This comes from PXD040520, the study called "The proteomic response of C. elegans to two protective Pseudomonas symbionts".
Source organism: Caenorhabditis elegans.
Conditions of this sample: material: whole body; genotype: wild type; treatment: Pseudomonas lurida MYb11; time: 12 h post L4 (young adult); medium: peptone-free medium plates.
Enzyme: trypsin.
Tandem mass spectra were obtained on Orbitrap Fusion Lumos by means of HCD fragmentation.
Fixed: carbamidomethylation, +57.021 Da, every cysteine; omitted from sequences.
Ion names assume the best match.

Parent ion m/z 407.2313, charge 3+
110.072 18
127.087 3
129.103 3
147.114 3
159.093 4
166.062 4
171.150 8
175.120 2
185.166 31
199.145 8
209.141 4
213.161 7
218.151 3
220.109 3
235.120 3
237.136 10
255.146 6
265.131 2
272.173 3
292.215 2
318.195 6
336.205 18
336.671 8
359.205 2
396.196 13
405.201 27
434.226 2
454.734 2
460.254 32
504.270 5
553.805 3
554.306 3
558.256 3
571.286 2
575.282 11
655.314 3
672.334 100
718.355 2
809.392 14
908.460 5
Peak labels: 175.120 -> y1 +R; 272.173 -> y2 +P; 359.205 -> y3 +S; 460.254 -> y4 +T; 575.282 -> y5 +D; 672.334 -> y6 +P; 336.671 -> y6++; 809.392 -> y7 +H; 405.201 -> y7++; 908.460 -> y8 +V; 454.734 -> y8++; 504.270 -> y9++ +V; 553.805 -> y10++ +V; 213.161 -> b2 +LV; 255.146 -> y2-NH3; 558.256 -> y5-NH3; 655.314 -> y6-NH3; 396.196 -> y7-H2O++; 185.166 -> a2; 171.150 -> int. VV-CO; 199.145 -> int. VV; 209.141 -> int. VH-CO; 235.120 -> int. HP; 237.136 -> int. VH; 336.205 -> int. VVH; 110.072 -> imm. H; 554.306 -> y10++ M+1
ID: LVVVHPDTSPR
Estimated confidence: 99%
Calculated mass: 1218.6721 Da; Explained intensity: 90%; Cleavages seen: 10 of 10; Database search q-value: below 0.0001; Protein's organism: Caenorhabditis elegans; Order taken from the database: none